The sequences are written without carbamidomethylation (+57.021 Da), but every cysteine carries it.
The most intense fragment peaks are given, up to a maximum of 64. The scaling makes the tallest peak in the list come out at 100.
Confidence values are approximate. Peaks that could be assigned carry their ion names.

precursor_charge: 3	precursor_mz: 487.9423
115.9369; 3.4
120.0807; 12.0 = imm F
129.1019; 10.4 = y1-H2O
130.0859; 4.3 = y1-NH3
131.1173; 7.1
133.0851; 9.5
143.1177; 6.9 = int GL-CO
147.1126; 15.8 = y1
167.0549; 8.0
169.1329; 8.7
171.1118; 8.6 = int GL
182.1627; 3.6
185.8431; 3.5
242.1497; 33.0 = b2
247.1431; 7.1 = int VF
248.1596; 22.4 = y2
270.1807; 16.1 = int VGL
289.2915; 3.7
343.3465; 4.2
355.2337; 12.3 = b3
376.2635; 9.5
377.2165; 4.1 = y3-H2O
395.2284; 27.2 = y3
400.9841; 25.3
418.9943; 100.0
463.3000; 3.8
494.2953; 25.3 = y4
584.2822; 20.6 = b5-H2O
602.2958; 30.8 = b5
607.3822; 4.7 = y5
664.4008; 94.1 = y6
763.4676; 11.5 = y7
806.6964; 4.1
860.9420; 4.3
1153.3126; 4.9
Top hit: IQLCSPVGLVFTK
Confidence in the match: 99%
Modified residues: only the fixed ones | Formula: C67H112N16O18S | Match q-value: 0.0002 | Order not shown by the fragments: I1-Q2, C4-S5

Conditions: In terms of species, the sample is from Flavobacterium johnsoniae. Sample details: strain: CJ1827 (streptomycin-resistant derivative of ATCC 17061); material: cell lysate; medium: Casitone Yeast Extract (CYE); extract: anti-GFP co-immunoprecipitation after DSSO cross-linking. Digestion: trypsin. Source instrument: Q Exactive Plus. Multiply charged fragments may be listed at their singly charged m/z, since the data were charge-deconvoluted.